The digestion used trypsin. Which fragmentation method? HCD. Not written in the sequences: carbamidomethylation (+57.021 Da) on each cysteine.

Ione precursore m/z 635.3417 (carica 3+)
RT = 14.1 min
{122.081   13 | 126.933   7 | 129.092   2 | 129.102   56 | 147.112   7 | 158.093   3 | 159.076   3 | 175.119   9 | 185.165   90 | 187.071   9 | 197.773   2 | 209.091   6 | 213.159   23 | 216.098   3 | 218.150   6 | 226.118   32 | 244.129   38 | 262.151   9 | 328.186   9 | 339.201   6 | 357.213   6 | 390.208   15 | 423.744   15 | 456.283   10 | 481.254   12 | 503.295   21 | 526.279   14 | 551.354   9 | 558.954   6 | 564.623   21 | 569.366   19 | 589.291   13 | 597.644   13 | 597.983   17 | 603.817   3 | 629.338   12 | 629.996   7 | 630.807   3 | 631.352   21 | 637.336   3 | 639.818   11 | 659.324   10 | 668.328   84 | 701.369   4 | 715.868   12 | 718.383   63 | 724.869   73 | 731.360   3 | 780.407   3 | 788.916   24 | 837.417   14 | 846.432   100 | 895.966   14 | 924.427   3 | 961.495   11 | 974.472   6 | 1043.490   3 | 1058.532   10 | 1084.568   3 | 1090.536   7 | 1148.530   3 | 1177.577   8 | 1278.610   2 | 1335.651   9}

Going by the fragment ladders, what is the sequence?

For the precursor at m/z 635.3417 in charge state 3+, the neutral mass is 1903.003 Da.

Starting from water plus a proton (19.018), the y series reads from the C-terminus:
y1 175.119: +156.101 = R
y2 262.151: +87.032 = S
y3 390.208: +128.057 = Q
y4 503.295: +113.087 = L/I
y5 631.352: +128.057 = Q
y6 718.383: +87.031 = S
y8 961.495: +243.112 = possibly D + K, or G + W
y9 1090.536: +129.041 = E
y10 1177.577: +87.041 = S
y11 1278.610: +101.033 = T
y12 1335.651: +57.041 = G
How far from the last y ion to MH+? 568.36 = an unread stretch

Beginning at a proton (1.007), read the b ions from the N-terminus:
b2 213.159: +212.152 = possibly L/I + V
b3 328.186: +115.027 = D
b4 456.283: +128.097 = K
b5 569.366: +113.083 = L/I
b(n) 1058.532: +489.166 = an unread stretch

Joining the ladders at b 1058.532 and y 961.495: 115.01 = D
Joining the ladders at b 1058.532 and y 718.383: 128.10 = K

Putting the steps together: <gap 212.152>DKLGTSEDKSQLQSR. This is not a full sequence. Leu and Ile weigh the same, so both are written L.

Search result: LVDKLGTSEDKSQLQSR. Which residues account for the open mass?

The gap of 212.152 is LV, calculated 212.152.
The whole peptide comes to 1903.001 Da, against 1903.003 measured.

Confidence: confident, 99%
Ions assigned:
175.119 → y1+
262.151 → y2+
390.208 → y3+
503.295 → y4+
631.352 → y5+
718.383 → y6+
423.744 → y7++
961.495 → y8+
481.254 → y8++
1090.536 → y9+
1177.577 → y10+
589.291 → y10++
1278.610 → y11+
639.818 → y11++
1335.651 → y12+
668.328 → y12++
724.869 → y13++
788.916 → y14++
526.279 → y14+++
846.432 → y15++
564.623 → y15+++
895.966 → y16++
597.644 → y16+++
213.159 → b2+
328.186 → b3+
456.283 → b4+
569.366 → b5+
1058.532 → b10+
637.336 → b12++
701.369 → b13++
158.093 → y1-NH3+
630.807 → y11-H2O++
659.324 → y12-H2O++
715.868 → y13-H2O++
780.407 → y14-NH3++
837.417 → y15-H2O++
551.354 → b5-H2O+
185.165 → a2+
629.338 → prec-H2O+++
159.076 → internal-GT
216.098 → internal-SQ
244.129 → internal-DK
357.213 → internal-DKL
597.983 → y16+++ M+1